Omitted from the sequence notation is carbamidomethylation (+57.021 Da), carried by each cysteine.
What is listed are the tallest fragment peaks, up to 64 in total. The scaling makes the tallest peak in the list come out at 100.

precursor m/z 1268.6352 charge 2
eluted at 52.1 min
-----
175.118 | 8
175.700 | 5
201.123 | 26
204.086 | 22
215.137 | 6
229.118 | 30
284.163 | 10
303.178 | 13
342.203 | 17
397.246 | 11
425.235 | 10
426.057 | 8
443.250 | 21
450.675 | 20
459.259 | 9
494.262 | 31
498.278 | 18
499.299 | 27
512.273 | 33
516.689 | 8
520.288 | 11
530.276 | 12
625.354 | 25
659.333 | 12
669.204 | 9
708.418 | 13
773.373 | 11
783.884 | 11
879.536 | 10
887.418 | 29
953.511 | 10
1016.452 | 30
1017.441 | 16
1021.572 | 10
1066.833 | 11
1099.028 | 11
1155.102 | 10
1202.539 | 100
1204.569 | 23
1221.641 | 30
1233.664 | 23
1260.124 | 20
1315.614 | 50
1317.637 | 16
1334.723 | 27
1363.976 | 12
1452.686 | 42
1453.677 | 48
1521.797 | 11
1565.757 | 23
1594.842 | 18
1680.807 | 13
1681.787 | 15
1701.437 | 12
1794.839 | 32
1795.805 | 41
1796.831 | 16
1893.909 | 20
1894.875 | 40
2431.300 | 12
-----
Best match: DIITSIVNDLHIWENNCPVGAR
Chance of being right: 99%
Precursor mass error: +0.7 ppm
Matched intensity: 60%
Residues whose order the peaks leave open: D1-I2, P18-V19, G20-A21
Fragment ions: y1 at 175.118, a2 at 201.123, IT internal at 215.137, b2 at 229.118, y3 at 303.178, b3 at 342.203, b4-H2O at 425.235, b4 at 443.250, y5 at 499.299, b5-H2O at 512.273, b5 at 530.276, b6-H2O at 625.354, y6 at 659.333, y7 at 773.373, y8 at 887.418, b9-H2O at 953.511, y9 at 1016.452, y10 at 1202.539, b11 at 1221.641, prec-NH3^2+ at 1260.124, y11 at 1315.614, b12 at 1334.723, y12 at 1452.686, y12 M+1 at 1453.677, y13 at 1565.757, y14 at 1680.807, y15 at 1794.839, y16 at 1893.909

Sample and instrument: Sample origin: Sus scrofa domesticus. The sample: material: decellularized heart extracellular matrix hydrogel. Protein digestion was performed with trypsin. Fragmentation by HCD; spectra measured on Q Exactive HF.